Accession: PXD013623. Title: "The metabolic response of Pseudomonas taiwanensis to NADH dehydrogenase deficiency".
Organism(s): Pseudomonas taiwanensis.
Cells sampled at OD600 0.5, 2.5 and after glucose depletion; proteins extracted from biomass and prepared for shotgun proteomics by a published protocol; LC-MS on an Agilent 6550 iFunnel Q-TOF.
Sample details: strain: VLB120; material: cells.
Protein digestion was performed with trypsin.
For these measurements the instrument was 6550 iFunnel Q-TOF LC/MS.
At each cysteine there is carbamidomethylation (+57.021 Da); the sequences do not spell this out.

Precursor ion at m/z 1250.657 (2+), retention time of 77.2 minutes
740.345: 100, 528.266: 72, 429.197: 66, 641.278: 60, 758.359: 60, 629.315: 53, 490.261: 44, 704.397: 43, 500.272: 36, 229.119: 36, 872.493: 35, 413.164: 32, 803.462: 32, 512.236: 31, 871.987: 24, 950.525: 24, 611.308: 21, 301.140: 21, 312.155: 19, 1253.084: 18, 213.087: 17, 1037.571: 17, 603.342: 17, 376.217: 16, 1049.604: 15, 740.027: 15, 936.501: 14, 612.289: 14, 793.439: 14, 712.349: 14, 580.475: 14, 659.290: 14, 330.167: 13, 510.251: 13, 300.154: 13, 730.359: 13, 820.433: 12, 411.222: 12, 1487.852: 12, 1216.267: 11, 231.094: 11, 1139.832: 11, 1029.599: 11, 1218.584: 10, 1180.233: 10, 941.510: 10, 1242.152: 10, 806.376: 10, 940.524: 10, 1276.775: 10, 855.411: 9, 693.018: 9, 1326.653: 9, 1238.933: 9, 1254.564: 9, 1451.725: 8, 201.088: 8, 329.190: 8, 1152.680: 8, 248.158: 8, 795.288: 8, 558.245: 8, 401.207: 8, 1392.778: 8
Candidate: AEVEVTEPTGPDLLVFVTLNQTK, probability 99%
Modified residues: none | Formula: C112H182N26O38 | Calculated mass: 2499.3108 Da | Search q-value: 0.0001 | Species: Pseudomonas taiwanensis | Order not shown by the fragments: A1-E2, T9-G10, P11-L14, T22-K23
Annotation:
- b_2+, 201.088
- internal-PD, 213.087
- internal-EV, 229.119
- y_2+, 248.158
- b_3+, 300.154
- internal-EVT-H2O, 312.155
- internal-EVT, 330.167
- y_3+, 376.217
- b_4+, 429.197
- y_4+, 490.261
- a_5+, 500.272
- b_5-H2O+, 510.251
- b_5+, 528.266
- y_5+, 603.342
- b_6-H2O+, 611.308
- b_6+, 629.315
- y_6+, 704.397
- a_7+, 730.359
- b_7-H2O+, 740.345
- b_7+, 758.359
- y_7+, 803.462
- b_8+, 855.411
- y_16++, 871.987
- y_16++ isotope, 872.493
- y_17++, 936.501
- y_8+, 950.525
- y_9+, 1049.604
- p-NH3++, 1242.152
- b_14+, 1451.725
- y_13+, 1487.852